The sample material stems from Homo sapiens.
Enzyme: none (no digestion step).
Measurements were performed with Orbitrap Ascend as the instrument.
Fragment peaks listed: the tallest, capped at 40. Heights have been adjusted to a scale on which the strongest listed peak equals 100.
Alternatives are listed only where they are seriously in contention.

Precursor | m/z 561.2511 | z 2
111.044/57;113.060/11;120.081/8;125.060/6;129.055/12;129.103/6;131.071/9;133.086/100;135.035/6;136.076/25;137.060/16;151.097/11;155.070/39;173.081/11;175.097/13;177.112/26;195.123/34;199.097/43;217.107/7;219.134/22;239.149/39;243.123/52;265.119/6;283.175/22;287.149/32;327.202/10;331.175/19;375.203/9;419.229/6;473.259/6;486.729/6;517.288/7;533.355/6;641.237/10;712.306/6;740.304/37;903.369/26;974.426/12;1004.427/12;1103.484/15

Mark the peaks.
136.076 Y immonium, 219.134 y2, 486.729 y8-H2O++, 641.237 b5, 712.306 a6, 740.304 b6, 903.369 b7

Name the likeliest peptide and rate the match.
MHEENVYTV
Estimated probability: 99%

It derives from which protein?
Intraflagellar transport protein 140 homolog (IFT140, Q96RY7), residues 489 to 497.

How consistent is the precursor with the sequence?
The calculated value is m/z 561.2502, and the resulting error is +1.5 ppm.

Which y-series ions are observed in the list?
y2.